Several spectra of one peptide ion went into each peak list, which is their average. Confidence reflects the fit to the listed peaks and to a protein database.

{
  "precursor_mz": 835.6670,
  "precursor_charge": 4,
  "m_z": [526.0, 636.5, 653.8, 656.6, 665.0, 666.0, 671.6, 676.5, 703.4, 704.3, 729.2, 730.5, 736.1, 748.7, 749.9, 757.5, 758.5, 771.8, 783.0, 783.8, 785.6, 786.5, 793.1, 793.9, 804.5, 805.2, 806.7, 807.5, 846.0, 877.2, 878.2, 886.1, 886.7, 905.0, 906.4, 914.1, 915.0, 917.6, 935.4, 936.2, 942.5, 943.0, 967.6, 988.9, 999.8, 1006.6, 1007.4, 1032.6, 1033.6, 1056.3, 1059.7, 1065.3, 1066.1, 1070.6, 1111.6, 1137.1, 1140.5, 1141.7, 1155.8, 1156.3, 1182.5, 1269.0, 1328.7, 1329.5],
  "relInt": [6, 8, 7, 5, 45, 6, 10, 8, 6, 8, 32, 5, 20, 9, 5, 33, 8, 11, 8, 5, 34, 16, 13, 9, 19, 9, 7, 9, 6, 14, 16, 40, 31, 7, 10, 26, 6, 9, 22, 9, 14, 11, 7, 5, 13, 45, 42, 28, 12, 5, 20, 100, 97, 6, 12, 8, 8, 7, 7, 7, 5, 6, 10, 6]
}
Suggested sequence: DHGLPATDVYAMAQVEGAGKPLSNLQNGQMVK (99%)
PTMs: none; Molecular formula: C143H231N41O47S2; Intensity explained: 53%; Protein match: Cell division protein YtfB (ytfB, P39310); Species: Escherichia coli; Stretches of unproven order: D1-D8, Y10-A11, E16-G17, P21-L22, S23-N24, N27-V31
Fragment assignments: 636.5 (b12++), 665.0 (y12++), 671.6 (b20+++ or b13++), 676.5 (y6), 729.2 (y13++), 736.1 (b14++), 757.5 (y14++), 785.6 (b15++), 793.1 (y15++), 804.5 (y7), 807.5 (b8), 886.1 (y17++), 906.4 (b9), 914.1 (b18++), 917.6 (y8), 935.4 (y18++), 942.5 (b19++), 999.8 (y19++), 1006.6 (b20++), 1065.3 (b31+++), 1111.6 (b22++), 1140.5 (b11), 1141.7 (b11 13C), 1328.7 (y12), 1329.5 (y12 13C)

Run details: The sample under study is from Escherichia coli. Fragmentation mode: CID. Fragment tolerance: 0.5 m/z.